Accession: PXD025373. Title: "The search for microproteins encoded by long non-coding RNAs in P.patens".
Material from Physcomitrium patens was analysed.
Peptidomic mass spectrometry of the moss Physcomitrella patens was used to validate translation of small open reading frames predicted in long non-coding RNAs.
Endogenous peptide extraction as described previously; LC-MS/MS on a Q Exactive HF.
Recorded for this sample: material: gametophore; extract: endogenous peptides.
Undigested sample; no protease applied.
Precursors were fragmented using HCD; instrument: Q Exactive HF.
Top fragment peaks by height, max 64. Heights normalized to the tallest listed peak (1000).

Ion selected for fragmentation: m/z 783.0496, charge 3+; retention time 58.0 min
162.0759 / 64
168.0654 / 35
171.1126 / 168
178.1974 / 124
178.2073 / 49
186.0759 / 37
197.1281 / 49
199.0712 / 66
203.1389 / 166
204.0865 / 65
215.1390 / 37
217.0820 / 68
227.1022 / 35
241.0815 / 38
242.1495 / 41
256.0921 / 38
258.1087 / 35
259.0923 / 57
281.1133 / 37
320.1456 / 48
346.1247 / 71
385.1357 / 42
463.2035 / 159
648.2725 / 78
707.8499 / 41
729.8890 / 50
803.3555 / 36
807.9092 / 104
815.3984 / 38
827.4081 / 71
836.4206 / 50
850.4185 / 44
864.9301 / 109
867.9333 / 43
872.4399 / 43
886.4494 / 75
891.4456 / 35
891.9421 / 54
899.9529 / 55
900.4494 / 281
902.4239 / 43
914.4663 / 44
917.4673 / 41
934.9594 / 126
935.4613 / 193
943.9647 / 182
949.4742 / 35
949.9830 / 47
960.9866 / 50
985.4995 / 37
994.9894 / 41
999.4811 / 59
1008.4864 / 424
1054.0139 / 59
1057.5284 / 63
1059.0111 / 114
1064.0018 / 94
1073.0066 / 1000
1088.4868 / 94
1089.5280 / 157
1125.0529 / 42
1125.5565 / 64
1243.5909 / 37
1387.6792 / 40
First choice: (ac)-GSSEGNKTVADGLRSLGGASEELA
Chance of being right: 90%
PTMs: acetylation on the N-terminus
Monoisotopic mass: 2346.1299 Da
Error: -1.3 ppm
Intensity explained: 64%
Cleavages seen: 11 of 23
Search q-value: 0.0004
Organism: Physcomitrium patens
Neutral mass: 2346.127 Da
Order not shown by the fragments: G1-T8, A10-D11, G12-R14, S15-L16, L23-A24
Assigned peaks:
ion	m/z
b22++	1073.0066
b21++	1008.4864
b19++	900.4494
b20-H2O++ isotope	935.4613
b20++	943.9647
int(VA)	171.1126
y2	203.1389
b20-H2O++	934.9594
b18++	864.9301
b16++	807.9092
b11	1088.4868
b22-H2O++	1064.0018
int(SEE)	346.1247
b17-H2O++	827.4081
int(SE)	217.0820
int(SE-H2O)	199.0712
b21-H2O++	999.4811
int(EE)	259.0923
b19-NH3++	891.9421
b17++	836.4206
b9	902.4239
b4-H2O	385.1357
b14++	707.8499
int(EE-H2O)	241.0815
b3-H2O	256.0921
b8	803.3555
b19-H2O++	891.4456